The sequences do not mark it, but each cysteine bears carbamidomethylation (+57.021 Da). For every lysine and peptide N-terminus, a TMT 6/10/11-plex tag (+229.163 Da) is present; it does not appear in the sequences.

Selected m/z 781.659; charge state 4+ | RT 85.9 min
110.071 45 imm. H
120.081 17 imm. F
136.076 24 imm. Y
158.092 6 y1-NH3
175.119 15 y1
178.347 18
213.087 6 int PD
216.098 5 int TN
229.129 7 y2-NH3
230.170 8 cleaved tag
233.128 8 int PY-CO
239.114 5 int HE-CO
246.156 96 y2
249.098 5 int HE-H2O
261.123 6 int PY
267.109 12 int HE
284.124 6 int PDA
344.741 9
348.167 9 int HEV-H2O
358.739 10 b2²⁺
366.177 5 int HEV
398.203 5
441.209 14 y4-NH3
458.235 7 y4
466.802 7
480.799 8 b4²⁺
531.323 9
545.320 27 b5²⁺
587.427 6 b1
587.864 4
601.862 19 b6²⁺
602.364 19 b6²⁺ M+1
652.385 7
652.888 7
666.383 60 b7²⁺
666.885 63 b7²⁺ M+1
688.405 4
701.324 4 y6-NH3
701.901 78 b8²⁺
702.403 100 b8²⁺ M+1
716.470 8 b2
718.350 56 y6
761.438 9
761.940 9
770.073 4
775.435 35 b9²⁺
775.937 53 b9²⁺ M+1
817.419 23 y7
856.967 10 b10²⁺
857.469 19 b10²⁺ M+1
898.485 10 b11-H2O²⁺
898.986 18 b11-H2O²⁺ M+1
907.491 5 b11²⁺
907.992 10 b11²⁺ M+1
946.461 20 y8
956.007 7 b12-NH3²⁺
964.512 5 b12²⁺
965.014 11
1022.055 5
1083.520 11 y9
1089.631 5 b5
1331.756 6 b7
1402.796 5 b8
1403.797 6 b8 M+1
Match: KEPFELEAFYTNLHEVPYPDAR
Estimated confidence: 0.99
Lower-ranked matches: none found
Mods: only the fixed ones; Elemental formula: C140[13C]8H217N31[15N]2O41; Monoisotopic mass: 3122.6119 Da; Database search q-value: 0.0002; From protein: Heat shock 70 kDa protein 4L (HSPA4L, O95757); Position in protein: 437-458; Species: Homo sapiens; Measured neutral mass: 3122.607 Da; Order not fixed by the main ion series: P3-F4, P17-Y18, P19-D20

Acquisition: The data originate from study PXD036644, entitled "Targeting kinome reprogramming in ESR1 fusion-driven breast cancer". The study covers Homo sapiens and Mus musculus. Experimental condition: material: patient-derived xenograft tumor; clinical group: ER-positive breast cancer; fraction: 05. Protein cleavage by trypsin. Spectra were recorded on LTQ Orbitrap using HCD fragmentation.